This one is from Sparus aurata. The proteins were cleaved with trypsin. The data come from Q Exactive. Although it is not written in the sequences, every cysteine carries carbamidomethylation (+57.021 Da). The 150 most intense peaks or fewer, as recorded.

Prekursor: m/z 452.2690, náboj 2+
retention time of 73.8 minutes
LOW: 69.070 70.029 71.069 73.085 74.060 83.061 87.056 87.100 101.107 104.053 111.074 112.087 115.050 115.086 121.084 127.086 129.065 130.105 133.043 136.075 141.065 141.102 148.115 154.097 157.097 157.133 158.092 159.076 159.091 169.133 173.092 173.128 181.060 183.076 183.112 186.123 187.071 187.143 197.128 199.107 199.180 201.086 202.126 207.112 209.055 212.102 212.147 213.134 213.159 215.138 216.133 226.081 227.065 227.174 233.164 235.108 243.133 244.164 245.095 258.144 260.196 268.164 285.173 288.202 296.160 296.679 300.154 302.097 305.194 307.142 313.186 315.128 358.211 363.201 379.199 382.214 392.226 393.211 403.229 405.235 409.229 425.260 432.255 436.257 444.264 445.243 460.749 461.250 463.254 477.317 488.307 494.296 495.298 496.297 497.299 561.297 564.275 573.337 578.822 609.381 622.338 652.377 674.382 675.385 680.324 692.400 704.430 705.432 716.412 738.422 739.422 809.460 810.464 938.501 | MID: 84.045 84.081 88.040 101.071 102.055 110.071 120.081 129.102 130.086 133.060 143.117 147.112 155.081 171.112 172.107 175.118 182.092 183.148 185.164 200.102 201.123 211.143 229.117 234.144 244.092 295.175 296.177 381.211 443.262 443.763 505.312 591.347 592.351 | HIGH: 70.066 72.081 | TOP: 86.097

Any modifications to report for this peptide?
No, nothing to report.

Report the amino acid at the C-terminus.
K = lysine.

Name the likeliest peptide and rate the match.
QALPLFSK - confident, 99%

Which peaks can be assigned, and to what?
70.066: imm(P); 71.069: imm(P) isotope; 84.045: imm(Q-NH3); 84.081: imm(K-NH3); 86.097: imm(L/I); 87.100: imm(L/I) isotope; 101.071: a1; 101.107: imm(K); 120.081: imm(F); 121.084: imm(F) isotope; 129.102: y1-H2O; 130.086: y1-NH3; 130.105: y1-H2O isotope; 147.112: y1; 148.115: y1 isotope; 172.107: a2; 182.092: b2-H2O; 183.076: b2-NH3; 183.148: internal LP-CO; 200.102: b2; 207.112: internal FS-CO; 211.143: internal LP; 212.147: internal LP isotope; 216.133: y2-H2O; 234.144: y2; 235.108: internal FS; 295.175: b3-H2O; 296.160: b3-NH3; 296.177: y5++; 296.679: y5++ isotope; 313.186: b3; 358.211: internal PLF; 363.201: y3-H2O; 381.211: y3; 382.214: y3 isotope; 392.226: b4-H2O; 393.211: b4-NH3; 443.262: prec-H2O++; 443.763: prec-H2O++ isotope; 444.264: prec-H2O++ 2nd isotope; 445.243: internal PLFS; 494.296: y4; 495.298: y4 isotope; 505.312: b5-H2O; 573.337: y5-H2O; 591.347: y5; 592.351: y5 isotope; 652.377: b6-H2O; 704.430: y6; 705.432: y6 isotope

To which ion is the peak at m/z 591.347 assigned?
m/z 591.347, ion y5, the last 5 residues (PLFSK), charge 1+.

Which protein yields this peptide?
Apoptosis inhibitor 5 (API5, A0A671XXL9), residues 246 to 253.